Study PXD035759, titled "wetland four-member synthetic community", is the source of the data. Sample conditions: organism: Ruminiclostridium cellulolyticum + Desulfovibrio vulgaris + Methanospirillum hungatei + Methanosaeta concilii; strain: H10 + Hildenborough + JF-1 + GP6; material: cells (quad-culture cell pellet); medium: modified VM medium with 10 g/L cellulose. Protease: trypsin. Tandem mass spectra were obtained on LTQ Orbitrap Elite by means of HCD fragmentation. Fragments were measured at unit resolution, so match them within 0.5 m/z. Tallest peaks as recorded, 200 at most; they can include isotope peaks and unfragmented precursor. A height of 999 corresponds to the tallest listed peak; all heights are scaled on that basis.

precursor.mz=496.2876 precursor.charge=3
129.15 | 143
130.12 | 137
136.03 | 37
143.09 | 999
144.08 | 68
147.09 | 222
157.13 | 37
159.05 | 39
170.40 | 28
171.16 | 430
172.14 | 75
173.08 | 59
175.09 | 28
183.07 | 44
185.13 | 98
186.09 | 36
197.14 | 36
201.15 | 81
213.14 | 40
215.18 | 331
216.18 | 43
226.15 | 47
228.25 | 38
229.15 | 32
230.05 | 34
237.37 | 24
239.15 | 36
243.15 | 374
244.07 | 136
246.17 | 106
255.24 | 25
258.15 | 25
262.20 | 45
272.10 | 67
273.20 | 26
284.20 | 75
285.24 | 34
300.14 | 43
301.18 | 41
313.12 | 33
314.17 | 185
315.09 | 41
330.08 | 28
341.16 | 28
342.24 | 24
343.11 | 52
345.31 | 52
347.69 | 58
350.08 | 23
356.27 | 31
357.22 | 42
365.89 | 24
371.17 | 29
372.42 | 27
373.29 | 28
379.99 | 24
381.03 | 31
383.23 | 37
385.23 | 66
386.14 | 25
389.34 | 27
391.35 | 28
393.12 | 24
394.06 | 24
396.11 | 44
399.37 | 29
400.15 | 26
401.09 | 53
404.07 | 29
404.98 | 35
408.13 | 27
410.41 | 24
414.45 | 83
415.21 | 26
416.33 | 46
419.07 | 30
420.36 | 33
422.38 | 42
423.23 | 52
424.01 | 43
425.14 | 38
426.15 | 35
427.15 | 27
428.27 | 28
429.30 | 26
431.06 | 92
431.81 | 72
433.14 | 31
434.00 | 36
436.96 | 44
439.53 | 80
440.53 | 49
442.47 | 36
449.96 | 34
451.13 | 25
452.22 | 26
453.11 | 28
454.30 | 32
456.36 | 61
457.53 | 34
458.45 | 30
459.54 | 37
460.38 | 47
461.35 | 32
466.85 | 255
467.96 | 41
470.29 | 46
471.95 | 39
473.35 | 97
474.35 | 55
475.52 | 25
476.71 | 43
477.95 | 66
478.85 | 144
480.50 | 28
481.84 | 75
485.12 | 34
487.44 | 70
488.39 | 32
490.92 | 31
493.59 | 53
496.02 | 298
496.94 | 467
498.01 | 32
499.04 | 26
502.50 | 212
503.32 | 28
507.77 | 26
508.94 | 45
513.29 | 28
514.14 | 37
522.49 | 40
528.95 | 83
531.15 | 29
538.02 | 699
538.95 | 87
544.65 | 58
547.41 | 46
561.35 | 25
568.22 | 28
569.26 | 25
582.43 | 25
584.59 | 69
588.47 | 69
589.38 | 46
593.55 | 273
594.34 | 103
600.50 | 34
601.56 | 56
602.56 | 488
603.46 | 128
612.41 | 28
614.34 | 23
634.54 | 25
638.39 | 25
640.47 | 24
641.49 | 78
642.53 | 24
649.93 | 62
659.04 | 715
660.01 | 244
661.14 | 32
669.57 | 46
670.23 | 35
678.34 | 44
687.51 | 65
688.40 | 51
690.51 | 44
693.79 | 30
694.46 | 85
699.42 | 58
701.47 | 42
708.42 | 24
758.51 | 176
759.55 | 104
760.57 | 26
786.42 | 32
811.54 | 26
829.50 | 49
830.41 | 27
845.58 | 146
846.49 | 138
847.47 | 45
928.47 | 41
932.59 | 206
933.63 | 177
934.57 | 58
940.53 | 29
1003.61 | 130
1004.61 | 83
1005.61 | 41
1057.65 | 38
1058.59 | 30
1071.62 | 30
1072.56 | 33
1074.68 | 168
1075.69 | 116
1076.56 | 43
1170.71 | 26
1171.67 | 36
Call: AVLEAASSGLDKVVK [99%]
PTMs: none; Molecular formula: C65H115N17O22; Calculated mass: 1485.8403 Da; Precursor error: +0.5 ppm; Explained intensity: 40%; Bond coverage: 13 of 14; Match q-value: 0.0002; Protein: Endoribonuclease, L-PSP family (DVU_2203, Q729Z4); Residues whose order the peaks leave open: A1-V2
Ion assignments:
| m/z | ion |
|---|---|
| 129.15 | y1-H2O |
| 143.09 | a2 |
| 147.09 | y1 |
| 171.16 | b2 |
| 246.17 | y2 |
| 284.20 | b3 |
| 345.31 | y3 |
| 414.45 | y8-H2O^2 |
| 466.85 | y9^2 |
| 473.35 | y4 |
| 502.50 | y10^2 |
| 528.95 | y11-H2O^2 |
| 538.02 | y11^2 |
| 588.47 | y5 |
| 593.55 | y12-H2O^2 |
| 602.56 | y12^2 |
| 659.04 | y13^2 |
| 701.47 | y6 |
| 758.51 | y7 |
| 759.55 | y7+i |
| 786.42 | b9 |
| 845.58 | y8 |
| 932.59 | y9 |
| 1003.61 | y10 |
| 1004.61 | y10+i |
| 1074.68 | y11 |
| 1075.69 | y11+i |